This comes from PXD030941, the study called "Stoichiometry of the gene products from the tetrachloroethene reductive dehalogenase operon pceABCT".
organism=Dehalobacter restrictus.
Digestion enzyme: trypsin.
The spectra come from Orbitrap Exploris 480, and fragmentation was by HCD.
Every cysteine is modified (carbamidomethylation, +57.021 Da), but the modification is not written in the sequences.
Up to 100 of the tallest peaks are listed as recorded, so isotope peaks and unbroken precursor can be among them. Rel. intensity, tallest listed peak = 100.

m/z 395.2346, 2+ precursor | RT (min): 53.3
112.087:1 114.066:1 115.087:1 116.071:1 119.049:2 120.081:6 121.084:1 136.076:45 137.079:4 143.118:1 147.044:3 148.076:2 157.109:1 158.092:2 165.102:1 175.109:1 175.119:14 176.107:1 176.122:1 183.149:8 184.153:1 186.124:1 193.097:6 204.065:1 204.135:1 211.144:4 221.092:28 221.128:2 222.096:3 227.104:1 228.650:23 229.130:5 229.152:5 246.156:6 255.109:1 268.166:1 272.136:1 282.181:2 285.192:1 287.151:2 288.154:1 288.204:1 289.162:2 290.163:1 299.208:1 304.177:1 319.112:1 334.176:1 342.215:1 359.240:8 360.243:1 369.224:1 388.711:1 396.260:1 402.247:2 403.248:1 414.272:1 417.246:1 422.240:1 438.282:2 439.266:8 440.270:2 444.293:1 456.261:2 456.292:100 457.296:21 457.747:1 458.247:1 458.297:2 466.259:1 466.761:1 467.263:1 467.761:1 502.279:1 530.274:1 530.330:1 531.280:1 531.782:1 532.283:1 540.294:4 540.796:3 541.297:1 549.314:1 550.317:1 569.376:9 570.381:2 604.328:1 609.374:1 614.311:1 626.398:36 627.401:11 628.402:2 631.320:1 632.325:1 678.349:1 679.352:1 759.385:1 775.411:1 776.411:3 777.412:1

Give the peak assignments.
* 175.12 = y1
* 246.16 = y2
* 359.24 = y3
* 456.29 = y4
* 228.65 = y4++
* 569.38 = y5
* 285.19 = y5++
* 626.40 = y6
* 221.09 = b2
* 334.18 = b3
* 157.11 = y1-H2O
* 158.09 = y1-NH3
* 229.13 = y2-NH3
* 342.22 = y3-NH3
* 438.28 = y4-H2O
* 439.27 = y4-NH3
* 609.37 = y6-NH3
* 193.10 = a2
* 183.15 = internal LP-CO
* 211.14 = internal LP
* 268.17 = internal GLP
* 282.18 = internal PIA
* 112.09 = imm. R-NH3
* 136.08 = imm. Y
* 137.08 = imm. Y 13C
* 176.12 = y1 13C
* 184.15 = internal LP-CO 13C
* 222.10 = b2 13C
* 229.15 = y4++ 13C
* 360.24 = y3 13C
* 440.27 = y4-NH3 13C
* 457.30 = y4 13C
* 458.30 = y4 13C2
* 570.38 = y5 13C
* 627.40 = y6 13C
* 628.40 = y6 13C2

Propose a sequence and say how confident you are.
YGLPIAR (confidence 0.99)
Probable second peptide in the scan: TFRPEFLNR/3 at m/z 393.88, with y2 289.16, y3 402.25, b4 502.28, y4 549.31, b5 631.32, y6 775.41